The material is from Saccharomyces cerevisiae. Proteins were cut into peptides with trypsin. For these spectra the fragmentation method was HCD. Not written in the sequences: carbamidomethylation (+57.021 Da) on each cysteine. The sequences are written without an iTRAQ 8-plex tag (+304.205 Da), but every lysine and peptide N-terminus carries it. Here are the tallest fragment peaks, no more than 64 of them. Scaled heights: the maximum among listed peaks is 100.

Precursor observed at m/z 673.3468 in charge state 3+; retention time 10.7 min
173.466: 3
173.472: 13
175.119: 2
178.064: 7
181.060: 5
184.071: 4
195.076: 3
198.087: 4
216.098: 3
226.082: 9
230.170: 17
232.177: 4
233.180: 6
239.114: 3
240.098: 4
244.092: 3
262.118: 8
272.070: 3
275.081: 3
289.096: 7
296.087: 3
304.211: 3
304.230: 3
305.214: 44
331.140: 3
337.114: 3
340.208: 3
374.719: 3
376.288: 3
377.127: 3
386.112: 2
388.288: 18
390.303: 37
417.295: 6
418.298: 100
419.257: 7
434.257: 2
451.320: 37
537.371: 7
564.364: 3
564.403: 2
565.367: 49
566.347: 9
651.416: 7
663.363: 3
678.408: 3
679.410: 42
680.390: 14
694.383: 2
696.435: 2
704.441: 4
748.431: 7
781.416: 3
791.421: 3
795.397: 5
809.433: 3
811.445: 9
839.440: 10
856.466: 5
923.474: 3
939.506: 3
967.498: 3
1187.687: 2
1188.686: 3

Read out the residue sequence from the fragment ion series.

Taking the precursor at m/z 673.3468 with its charge of 3+, we get a neutral mass of 2017.019 Da.

In the y series, reading runs from the C-terminus and begins at water plus a proton (19.018):
y1 451.320: +432.302 = K(+304.21)
y2 566.347: +115.027 = D
y3 680.390: +114.043 = N
y4 809.433: +129.043 = E
y5 923.474: +114.041 = N
Gap between the last y ion and the whole peptide (MH+): 1094.55 = an unassigned stretch

b series (read from the N-terminus; start 1.007, a proton):
b1 418.298: +417.291 = L/I with the terminal +304.21
b2 565.367: +147.069 = F
b3 679.410: +114.043 = N
b4 839.440: +160.030 = C(+57.02)
b5 967.498: +128.058 = Q

From b 967.498, y 923.474 and the neutral mass: 128.06 = Q

Sequence matched: IFNCQQNENDK (theoretical mass 2017.015 Da). The mass differences alone cannot distinguish L from I.

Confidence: near certain
Peak identities:
| m/z | ion |
|---|---|
| 216.098 | int(NE-CO) |
| 226.082 | int(NE-H2O) |
| 244.092 | int(NE) |
| 262.118 | int(FN) |
| 275.081 | int(NC) |
| 289.096 | int(CQ) |
| 305.214 | intact tag |
| 390.303 | a1 |
| 418.298 | b1 |
| 451.320 | y1 |
| 537.371 | a2 |
| 565.367 | b2 |
| 566.347 | y2 |
| 651.416 | a3 |
| 663.363 | y3-NH3 |
| 679.410 | b3 |
| 680.390 | y3 |
| 791.421 | y4-H2O |
| 809.433 | y4 |
| 811.445 | a4 |
| 839.440 | b4 |
| 923.474 | y5 |
| 939.506 | a5 |
| 967.498 | b5 |